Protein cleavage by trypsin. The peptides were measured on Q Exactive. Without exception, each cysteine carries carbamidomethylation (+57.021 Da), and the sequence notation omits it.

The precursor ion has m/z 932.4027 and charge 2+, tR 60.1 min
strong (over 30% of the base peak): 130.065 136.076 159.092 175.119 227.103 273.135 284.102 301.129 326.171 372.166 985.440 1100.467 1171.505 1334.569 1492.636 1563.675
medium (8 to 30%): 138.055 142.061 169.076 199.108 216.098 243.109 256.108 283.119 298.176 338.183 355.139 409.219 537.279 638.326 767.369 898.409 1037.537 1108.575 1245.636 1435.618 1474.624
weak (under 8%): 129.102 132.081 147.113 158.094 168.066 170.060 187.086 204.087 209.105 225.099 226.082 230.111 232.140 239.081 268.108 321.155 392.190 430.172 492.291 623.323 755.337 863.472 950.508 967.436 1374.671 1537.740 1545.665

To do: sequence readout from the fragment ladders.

With a charge of 2+, the precursor at m/z 932.4027 amounts to 1862.791 Da as a neutral molecule.

y series, read from the C-terminus, starting from water plus a proton (19.018):
y1 175.119: +156.101 = R
y2 338.183: +163.064 = Y
y3 409.219: +71.036 = A
y4 537.279: +128.060 = Q
y5 638.326: +101.047 = T
y6 767.369: +129.043 = E
y7 898.409: +131.040 = M
y8 985.440: +87.031 = S
y9 1100.467: +115.027 = D
y10 1171.505: +71.038 = A
y11 1334.569: +163.064 = Y
y12 1435.618: +101.049 = T
y13 1492.636: +57.018 = G
y14 1563.675: +71.039 = A
Delta (MH+ - last y): 300.12 = maybe H + Y, or N + W; order not shown

b ions: N-terminus first, starting mass one proton (1.007):
b2 301.129: +300.122 = maybe H + Y, or N + W; order not shown
b3 372.166: +71.037 = A

Together the steps give [300.122 Da]AGTYADSMETQAYR, with each open stretch written as its mass.

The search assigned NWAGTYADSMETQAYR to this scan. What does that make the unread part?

The gap of 300.122 is NW, calculated 300.122.
Its calculated mass is 1862.789 Da, and the precursor gives 1862.791.

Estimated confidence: 99%
Annotation:
y1	175.119
y2	338.183
y3	409.219
y4	537.279
y5	638.326
y6	767.369
y7	898.409
y8	985.440
y9	1100.467
y10	1171.505
y11	1334.569
y12	1435.618
y13	1492.636
y14	1563.675
b2	301.129
b3	372.166
y1-NH3	158.094
y2-NH3	321.155
y3-NH3	392.190
y8-H2O	967.436
y13-H2O	1474.624
y14-H2O	1545.665
b2-H2O	283.119
b2-NH3	284.102
b3-NH3	355.139
a2	273.135
int(TQ)	230.111
Imm-Y	136.076
Imm-W	159.092